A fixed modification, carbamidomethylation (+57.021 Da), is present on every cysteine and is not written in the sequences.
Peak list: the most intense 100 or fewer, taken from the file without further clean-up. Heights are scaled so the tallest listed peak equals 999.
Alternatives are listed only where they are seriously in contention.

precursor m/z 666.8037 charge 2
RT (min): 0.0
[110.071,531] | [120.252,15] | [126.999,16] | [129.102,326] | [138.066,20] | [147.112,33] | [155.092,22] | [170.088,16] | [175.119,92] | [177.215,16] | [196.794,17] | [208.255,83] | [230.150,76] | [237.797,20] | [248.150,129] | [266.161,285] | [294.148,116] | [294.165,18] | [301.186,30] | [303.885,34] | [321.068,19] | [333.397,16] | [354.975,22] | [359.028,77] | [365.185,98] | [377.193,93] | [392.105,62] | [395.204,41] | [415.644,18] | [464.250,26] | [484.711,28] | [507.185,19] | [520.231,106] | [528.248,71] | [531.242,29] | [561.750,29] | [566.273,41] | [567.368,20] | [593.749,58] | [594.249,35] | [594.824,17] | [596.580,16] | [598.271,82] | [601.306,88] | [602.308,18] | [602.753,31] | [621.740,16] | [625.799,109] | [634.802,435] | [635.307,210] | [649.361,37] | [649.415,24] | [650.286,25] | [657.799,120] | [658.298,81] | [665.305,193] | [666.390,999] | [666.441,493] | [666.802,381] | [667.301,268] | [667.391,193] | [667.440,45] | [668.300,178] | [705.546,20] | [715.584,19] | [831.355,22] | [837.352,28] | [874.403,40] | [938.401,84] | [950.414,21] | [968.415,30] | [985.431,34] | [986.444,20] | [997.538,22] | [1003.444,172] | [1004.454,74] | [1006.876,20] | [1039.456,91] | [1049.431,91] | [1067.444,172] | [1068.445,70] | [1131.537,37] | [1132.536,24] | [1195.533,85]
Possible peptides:
#1 HKETGN[+0.9840]HYAM[+15.9949]K (high, 95%)
PTMs: deamidation on N6 and oxidation on M10 | Calculated mass: 1331.5928 Da | Error: +0.0 ppm | Cleavages seen: 8 of 10 | Protein match: cAMP-dependent protein kinase catalytic subunit alpha (PRKACA, P17612) | Protein positions: 63-73 | Organism: Homo sapiens
Assigned peaks: 110.071 Imm-H | 129.102 y1-H2O+ | 147.112 y1+ | 230.150 y2-CH4SO+ | 248.150 b2-H2O+ | 266.161 b2+ | 294.148 y2+ | 301.186 y3-CH4SO+ | 365.185 y3+ | 377.193 b3-H2O+ | 395.204 b3+ | 464.250 y4-CH4SO+ | 484.711 b8++ | 520.231 b9++ | 528.248 y4+ | 566.273 y10-CH4SO++ | 593.749 b10++ | 594.249 b10++ isotope | 598.271 y10++ | 601.306 y5-CH4SO+ | 602.308 y5-CH4SO+ isotope | 634.802 prec-CH4SO++ | 635.307 prec-CH4SO++ isotope | 650.286 b6-H2O+ | 657.799 prec-H2O++ | 658.298 prec-H2O++ isotope | 666.802 prec++ | 667.301 prec++ isotope | 837.352 y7+ | 874.403 y8-CH4SO+ | 938.401 y8+ | 950.414 b8-H2O+ | 968.415 b8+ | 1003.444 y9-CH4SO+ | 1004.454 y9-CH4SO+ isotope | 1039.456 b9+ | 1049.431 y9-H2O+ | 1067.444 y9+ | 1068.445 y9+ isotope | 1131.537 y10-CH4SO+ | 1132.536 y10-CH4SO+ isotope | 1195.533 y10+

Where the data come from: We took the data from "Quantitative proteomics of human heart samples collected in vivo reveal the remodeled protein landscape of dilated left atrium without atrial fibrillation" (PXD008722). Organism: Homo sapiens. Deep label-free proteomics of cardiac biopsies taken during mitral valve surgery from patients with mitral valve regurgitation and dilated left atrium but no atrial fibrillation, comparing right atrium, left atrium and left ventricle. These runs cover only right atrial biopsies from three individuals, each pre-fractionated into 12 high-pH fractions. Sample conditions: material: right atrium biopsy; clinical group: mitral valve regurgitation; fraction: 9. The digestion used trypsin. Instrument and fragmentation method: Q Exactive, HCD.